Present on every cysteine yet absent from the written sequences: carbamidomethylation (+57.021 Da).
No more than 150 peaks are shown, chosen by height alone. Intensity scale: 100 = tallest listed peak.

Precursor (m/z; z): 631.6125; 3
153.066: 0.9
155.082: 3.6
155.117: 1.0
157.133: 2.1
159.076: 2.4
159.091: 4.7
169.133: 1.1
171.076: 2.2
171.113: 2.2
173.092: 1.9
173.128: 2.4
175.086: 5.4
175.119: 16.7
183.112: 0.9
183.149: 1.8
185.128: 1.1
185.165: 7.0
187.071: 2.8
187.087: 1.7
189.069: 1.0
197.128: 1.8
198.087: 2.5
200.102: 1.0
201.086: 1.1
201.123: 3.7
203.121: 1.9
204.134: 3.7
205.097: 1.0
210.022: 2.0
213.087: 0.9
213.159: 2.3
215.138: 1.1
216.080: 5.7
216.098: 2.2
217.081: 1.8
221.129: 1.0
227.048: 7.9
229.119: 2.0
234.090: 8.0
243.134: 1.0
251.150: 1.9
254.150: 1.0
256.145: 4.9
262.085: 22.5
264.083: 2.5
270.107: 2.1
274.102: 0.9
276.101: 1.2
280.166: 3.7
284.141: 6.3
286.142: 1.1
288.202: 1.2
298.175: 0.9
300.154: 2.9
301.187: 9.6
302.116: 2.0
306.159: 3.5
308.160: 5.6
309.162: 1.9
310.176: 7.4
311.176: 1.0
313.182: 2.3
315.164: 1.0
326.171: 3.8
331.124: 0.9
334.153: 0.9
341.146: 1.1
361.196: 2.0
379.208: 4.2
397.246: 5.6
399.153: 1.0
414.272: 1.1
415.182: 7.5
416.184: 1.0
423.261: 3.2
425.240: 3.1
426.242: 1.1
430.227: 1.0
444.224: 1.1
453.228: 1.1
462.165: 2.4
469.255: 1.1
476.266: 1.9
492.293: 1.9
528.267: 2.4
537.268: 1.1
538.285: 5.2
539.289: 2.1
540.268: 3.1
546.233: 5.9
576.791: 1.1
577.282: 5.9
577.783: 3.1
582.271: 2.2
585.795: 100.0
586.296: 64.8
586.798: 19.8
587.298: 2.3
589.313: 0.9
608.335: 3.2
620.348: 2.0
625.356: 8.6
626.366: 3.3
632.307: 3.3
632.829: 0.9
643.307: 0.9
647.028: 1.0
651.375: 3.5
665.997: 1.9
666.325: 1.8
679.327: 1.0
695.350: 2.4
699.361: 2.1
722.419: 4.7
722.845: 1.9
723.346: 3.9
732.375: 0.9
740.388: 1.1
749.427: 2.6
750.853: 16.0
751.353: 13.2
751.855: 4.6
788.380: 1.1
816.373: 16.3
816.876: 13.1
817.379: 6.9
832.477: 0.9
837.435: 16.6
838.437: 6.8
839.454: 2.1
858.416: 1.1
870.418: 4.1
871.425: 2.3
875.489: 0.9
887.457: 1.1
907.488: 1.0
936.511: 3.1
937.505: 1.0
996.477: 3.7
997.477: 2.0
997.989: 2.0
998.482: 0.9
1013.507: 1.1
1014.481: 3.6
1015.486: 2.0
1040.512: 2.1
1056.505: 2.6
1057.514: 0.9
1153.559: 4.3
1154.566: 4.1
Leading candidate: TCMGSADPWFDFFRR, probability 99%
Precursor mass error: +1.2 ppm; Cleavages seen: 9 of 14; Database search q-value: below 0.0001; Protein: Glutamate synthase family protein (SPO3272, Q5LND9); Taxon: Ruegeria pomeroyi; Order not shown by the fragments: T1-C2, G4-A6, F12-R14
Labelled peaks: 175.119 (y1); 625.356 (y4); 313.182 (y4 2+); 740.388 (y5); 887.457 (y6); 444.224 (y6 2+); 537.268 (y7 2+); 585.795 (y8 2+); 643.307 (y9 2+); 750.853 (y12 2+); 816.373 (y13 2+); 262.085 (b2); 608.335 (y4-NH3); 870.418 (y6-NH3); 1056.505 (y7-NH3); 528.267 (y7-H2O 2+); 1153.559 (y8-NH3); 576.791 (y8-H2O 2+); 577.282 (y8-NH3 2+); 234.090 (a2); 159.076 (internal SA); 187.071 (internal AD); 189.069 (internal MG); 198.087 (internal GSA-H2O); 213.087 (internal DP); 216.098 (internal GSA); 256.145 (internal PW-CO); 274.102 (internal SAD); 276.101 (internal MGS); 284.141 (internal PW); 306.159 (internal WF-CO); 331.124 (internal GSAD); 334.153 (internal WF); 546.233 (internal DPWF); 159.091 (imm W); 577.783 (y8-NH3 2+ isotope); 586.296 (y8 2+ isotope); 586.798 (y8 2+ 2nd isotope); 587.298 (y8 2+ 3rd isotope); 751.353 (y12 2+ isotope); 751.855 (y12 2+ 2nd isotope); 816.876 (y13 2+ isotope); 817.379 (y13 2+ 2nd isotope); 871.425 (y6-NH3 isotope); 1057.514 (y7-NH3 isotope); 1154.566 (y8-NH3 isotope)

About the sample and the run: Organisms in this study: Alteromonas macleodii and Ruegeria pomeroyi DSS-3. Sample conditions: strain: DSS-3; material: cells; medium: glucose + acetate. The digesting enzyme was trypsin. The data come from Orbitrap Fusion.